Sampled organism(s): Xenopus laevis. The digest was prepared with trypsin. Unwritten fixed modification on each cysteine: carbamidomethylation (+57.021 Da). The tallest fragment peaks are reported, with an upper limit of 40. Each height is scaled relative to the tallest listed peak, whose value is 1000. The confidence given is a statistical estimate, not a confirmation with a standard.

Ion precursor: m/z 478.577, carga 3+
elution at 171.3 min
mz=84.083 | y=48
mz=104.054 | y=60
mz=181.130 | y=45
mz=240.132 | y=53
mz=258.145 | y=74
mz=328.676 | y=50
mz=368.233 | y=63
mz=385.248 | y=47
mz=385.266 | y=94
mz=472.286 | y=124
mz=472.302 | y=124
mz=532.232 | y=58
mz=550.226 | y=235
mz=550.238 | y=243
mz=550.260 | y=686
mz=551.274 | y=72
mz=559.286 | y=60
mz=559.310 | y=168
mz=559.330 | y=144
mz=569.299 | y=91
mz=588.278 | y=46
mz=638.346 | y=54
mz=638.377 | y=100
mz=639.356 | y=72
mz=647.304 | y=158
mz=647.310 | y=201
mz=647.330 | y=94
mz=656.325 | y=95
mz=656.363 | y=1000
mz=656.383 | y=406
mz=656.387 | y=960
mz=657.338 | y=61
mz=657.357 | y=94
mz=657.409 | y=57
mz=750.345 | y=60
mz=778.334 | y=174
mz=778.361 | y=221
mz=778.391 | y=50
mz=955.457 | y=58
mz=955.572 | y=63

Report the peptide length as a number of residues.
Its length is 12 residues.

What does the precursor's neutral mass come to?
Applying (m/z − 1.00728) × 3 yields 1432.709 Da.

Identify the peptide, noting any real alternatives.
KEEYPMPSSPIR [0.99]

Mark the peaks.
imm(K-NH3) = 84.083 | imm(M) = 104.054 | b2-H2O = 240.132 | b2 = 258.145 | y3-NH3 = 368.233 | y3 = 385.248 | y4 = 472.286 | b4-H2O = 532.232 | b4 = 550.260 | y5 = 559.330 | y6-H2O = 638.377 | y6-NH3 = 639.356 | b5 = 647.304 | y6 = 656.363 | a6 = 750.345 | b6 = 778.334

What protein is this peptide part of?
Mucin-5B-like (LOC121393064, A0A1L8GD65), residues 593 to 604.

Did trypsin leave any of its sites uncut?
1 found, after K1.

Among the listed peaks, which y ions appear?
y3, y4, y5 and y6.